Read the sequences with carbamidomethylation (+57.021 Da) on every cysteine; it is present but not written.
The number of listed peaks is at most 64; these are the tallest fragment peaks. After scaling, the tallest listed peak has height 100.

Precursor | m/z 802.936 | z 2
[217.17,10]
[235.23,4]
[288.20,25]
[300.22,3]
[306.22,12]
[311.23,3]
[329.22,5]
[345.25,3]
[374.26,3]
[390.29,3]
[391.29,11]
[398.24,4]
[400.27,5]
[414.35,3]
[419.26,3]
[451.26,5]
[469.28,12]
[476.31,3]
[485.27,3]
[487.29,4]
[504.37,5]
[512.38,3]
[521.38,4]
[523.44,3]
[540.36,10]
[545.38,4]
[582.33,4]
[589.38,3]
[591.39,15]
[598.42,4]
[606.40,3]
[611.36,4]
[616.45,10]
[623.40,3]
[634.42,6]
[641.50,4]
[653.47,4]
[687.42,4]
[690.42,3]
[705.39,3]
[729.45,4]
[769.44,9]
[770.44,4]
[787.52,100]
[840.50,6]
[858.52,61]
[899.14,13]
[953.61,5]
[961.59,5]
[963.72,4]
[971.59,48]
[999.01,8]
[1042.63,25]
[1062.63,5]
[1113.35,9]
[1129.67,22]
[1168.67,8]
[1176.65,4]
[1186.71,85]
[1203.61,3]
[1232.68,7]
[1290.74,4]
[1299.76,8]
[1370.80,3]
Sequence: FSAIGSALAPVSNAATK, 0.99
Matched intensity: 75%; Backbone bonds with an ion: 12 of 16; Precursor neutral mass: 1603.857 Da; Order not fixed by the main ion series: F1-S2, A14-K17
Peak labels:
mz,ion
217.17,b2-18
235.23,b2
288.20,b3-18
306.22,b3
390.29,y4
391.29,a4
419.26,b4
476.31,b5
487.29,y5-17
504.37,y5
545.38,b6-18
591.39,y6
606.40,a7
616.45,b7-18
634.42,b7
690.42,y7
769.44,y8-18
787.52,y8
840.50,y9-18
858.52,y9
953.61,y10-18
971.59,y10
1042.63,y11
1129.67,y12
1168.67,y13-18
1186.71,y13
1299.76,y14
1370.80,y15

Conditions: Digestion: trypsin. For these measurements the instrument was Orbitrap Fusion Lumos. Fragment m/z values are accurate only to about 0.5.